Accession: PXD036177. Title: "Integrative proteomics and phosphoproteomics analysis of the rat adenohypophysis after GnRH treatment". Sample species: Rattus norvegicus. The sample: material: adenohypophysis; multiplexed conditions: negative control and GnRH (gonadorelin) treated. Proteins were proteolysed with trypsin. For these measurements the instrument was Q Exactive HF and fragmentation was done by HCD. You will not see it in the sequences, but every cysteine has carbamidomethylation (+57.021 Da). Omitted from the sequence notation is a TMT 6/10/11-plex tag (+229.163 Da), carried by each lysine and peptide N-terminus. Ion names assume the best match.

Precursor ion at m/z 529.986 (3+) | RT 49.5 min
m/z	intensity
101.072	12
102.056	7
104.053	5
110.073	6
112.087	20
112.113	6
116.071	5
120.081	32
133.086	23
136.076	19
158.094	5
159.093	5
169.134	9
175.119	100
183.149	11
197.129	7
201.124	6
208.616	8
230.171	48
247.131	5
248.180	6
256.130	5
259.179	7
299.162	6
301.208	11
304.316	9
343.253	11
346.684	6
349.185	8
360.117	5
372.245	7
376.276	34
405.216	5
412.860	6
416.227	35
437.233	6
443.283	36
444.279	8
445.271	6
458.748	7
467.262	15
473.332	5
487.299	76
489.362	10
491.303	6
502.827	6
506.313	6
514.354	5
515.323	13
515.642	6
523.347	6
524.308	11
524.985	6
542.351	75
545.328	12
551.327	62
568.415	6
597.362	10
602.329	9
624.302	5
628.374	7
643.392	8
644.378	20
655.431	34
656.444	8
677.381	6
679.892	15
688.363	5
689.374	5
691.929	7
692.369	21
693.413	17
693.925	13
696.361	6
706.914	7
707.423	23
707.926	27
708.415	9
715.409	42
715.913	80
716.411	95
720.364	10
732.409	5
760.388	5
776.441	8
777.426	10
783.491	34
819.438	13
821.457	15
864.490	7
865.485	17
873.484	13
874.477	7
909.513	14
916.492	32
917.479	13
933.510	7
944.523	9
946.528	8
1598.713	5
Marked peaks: y1 +R = 175.12; y4 +LAQ = 487.30; y5 +D[Cation:Na] = 624.30; y8 +PVL = 933.51; y8²⁺ = 467.26; y12²⁺ = 644.38; b1 +A = 301.21; b2 +A = 372.25; b3 +A = 443.28; b4 +V = 542.35; b5 +L = 655.43; y1-NH3 = 158.09; y6-NH3 = 720.36; y7-NH3 = 819.44; y8-NH3 = 916.49; y8-NH3²⁺ = 458.75; a4 = 514.35; prec-NH3³⁺ = 524.31; imm. Q = 101.07; imm. R-NH3 = 112.09; intact tag = 230.17
First choice: AAAVLPVLDLAQR + a sodium ion in place of a proton (+21.982 Da) (site open) [good]